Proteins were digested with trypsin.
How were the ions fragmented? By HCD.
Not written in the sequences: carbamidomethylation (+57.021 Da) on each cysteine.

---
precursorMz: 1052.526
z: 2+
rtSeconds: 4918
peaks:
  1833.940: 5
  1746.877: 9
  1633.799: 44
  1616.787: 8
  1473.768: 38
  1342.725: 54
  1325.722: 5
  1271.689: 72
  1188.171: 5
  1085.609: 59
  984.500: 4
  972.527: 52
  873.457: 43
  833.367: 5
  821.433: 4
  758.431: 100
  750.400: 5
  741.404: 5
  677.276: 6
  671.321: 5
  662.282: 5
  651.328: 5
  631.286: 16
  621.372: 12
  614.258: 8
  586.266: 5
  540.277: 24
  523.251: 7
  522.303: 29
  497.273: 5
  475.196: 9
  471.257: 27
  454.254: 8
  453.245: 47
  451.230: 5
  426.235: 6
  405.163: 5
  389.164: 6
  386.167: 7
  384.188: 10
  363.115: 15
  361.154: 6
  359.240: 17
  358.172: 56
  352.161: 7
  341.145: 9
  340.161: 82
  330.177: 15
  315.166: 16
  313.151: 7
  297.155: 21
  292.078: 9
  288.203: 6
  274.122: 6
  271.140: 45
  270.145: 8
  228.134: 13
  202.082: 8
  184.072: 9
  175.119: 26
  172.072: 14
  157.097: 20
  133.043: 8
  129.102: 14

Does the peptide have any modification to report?
Yes; carbamylation on the N-terminus.

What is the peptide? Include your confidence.
(+43.01)-LNSLCMAWLVDHVYAIR
Posterior probability: 0.99

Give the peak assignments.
{"a1+": 129.102, "immonium C(cam)": 133.043, "b1+": 157.097, "y1+": 175.119, "int NS-H2O": 184.072, "int NS": 202.082, "b2+": 271.140, "int LC": 274.122, "y2+": 288.203, "int CM": 292.078, "int NSL-H2O": 297.155, "int NSL": 315.166, "a3+": 330.177, "b3-H2O+": 340.161, "b3-NH3+": 341.145, "int VDH": 352.161, "b3+": 358.172, "y3+": 359.240, "int SLC": 361.154, "int CMA": 363.115, "int MAW": 389.164, "int LCM": 405.163, "int VDHV": 451.230, "b4-H2O+": 453.245, "b4+": 471.257, "int NSLC": 475.196, "y4+": 522.303, "b5-NH3+": 614.258, "y5+": 621.372, "b5+": 631.286, "y6-NH3+": 741.404, "y6+": 758.431, "b7+": 833.367, "y7+": 873.457, "y8+": 972.527, "y9+": 1085.609, "y10+": 1271.689, "y11+": 1342.725, "y12+": 1473.768, "y13+": 1633.799, "y14+": 1746.877}

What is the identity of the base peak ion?
The identity of the m/z 758.431 peak is y6+: the last 6 residues (HVYAIR), charge 1+.